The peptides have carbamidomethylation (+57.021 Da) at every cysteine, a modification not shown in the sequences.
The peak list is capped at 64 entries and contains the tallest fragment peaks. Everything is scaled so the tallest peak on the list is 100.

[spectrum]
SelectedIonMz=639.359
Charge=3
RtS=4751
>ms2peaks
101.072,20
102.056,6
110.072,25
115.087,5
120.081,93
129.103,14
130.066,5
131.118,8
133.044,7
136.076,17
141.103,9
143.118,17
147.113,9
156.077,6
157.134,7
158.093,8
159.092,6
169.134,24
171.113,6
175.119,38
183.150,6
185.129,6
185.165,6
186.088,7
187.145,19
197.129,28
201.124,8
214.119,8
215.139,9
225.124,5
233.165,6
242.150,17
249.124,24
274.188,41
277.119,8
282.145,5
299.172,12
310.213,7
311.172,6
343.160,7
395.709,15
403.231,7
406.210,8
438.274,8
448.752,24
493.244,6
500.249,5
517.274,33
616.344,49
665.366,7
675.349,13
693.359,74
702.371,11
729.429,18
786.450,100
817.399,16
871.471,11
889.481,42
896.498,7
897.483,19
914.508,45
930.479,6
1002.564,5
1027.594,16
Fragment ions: y1 (175.119), y2 (274.188), y3 (403.231), y4 (517.274), y5 (616.344), y6 (729.429), y7 (786.450), y8 (914.508), y9 (1027.594), b2 (406.210), b3 (493.244), b5 (693.359), b6^2+ (395.709), b7 (889.481), b8 (1002.564), y1-NH3 (158.093), y4-NH3 (500.249), y8-H2O (896.498), y8-NH3 (897.483), y8-H2O^2+ (448.752), b5-H2O (675.349), a5 (665.366), int. GI-CO (143.118), int. PV-CO (169.134), int. GI (171.113), int. QG (186.088), int. PV (197.129), int. SI (201.124), int. VN (214.119), int. IQ (242.150), int. IQG (299.172), int. IPV (310.213), int. VNE (343.160), int. PVIQ (438.274), imm Q (101.072), imm E (102.056), imm Y (136.076)
ID: K(+114.04)YSSIPVIQGIVNEVR (0.99)
Calculated mass: 1915.0527 Da
Matched intensity: 70%
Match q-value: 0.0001
Order not shown by the fragments: K1-Y2, S4-I5

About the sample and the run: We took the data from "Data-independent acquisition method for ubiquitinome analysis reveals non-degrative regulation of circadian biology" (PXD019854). Species of origin: Homo sapiens. Experimental condition: strain: U2OS; material: cells; treatment: MG132 (proteasome inhibitor); dose: 10 µM; time: 4 h; medium: DMEM with 10% fetal bovine serum; extract: diGly (K-ε-GG) antibody enrichment; fraction: pool P1. The peptides come from proteins digested with trypsin. These are HCD spectra acquired on Q Exactive.